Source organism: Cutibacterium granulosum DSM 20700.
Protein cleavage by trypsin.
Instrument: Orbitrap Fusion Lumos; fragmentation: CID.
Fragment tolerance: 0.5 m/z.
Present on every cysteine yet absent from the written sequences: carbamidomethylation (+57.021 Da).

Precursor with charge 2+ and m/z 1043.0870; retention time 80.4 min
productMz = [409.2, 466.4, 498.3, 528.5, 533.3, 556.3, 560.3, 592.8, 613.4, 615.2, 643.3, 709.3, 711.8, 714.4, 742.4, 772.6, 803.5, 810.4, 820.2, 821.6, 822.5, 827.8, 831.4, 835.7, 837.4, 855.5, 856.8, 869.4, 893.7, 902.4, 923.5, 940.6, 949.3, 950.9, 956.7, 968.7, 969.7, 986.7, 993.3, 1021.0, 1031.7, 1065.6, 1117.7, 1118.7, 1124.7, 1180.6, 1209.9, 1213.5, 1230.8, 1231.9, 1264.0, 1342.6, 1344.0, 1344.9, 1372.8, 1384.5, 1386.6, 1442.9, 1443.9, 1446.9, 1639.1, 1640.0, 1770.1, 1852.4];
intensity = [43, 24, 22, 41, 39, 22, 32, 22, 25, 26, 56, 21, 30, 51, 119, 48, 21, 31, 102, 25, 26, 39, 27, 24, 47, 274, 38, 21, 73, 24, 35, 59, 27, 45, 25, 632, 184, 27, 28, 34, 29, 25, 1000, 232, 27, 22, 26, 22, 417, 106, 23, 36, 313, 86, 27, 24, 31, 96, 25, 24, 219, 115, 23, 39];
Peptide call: GLEFPVVLLPDATLSWISK
Conf.: near certain
Calculated mass: 2084.1558 Da
Error: +1.8 ppm
Cleavages seen: 9 of 18
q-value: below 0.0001
Protein match: RecBCD enzyme subunit RecB (recB, U1GID2)
Labelled peaks:
1117.7,y10
968.7,b9
1230.8,y11
1344.0,y12
855.5,b8
1118.7,y10 M+1
1639.1,y15
969.7,b9 M+1
742.4,b7
1640.0,y15 M+1
1231.9,y11 M+1
820.2,y15 2+
1442.9,y13
1344.9,y12 M+1
893.7,y16 2+
940.6,a9
643.3,b6
714.4,a7
837.4,b8-H2O
533.3,y4
1443.9,y13 M+1
1065.6,b10
1180.6,b11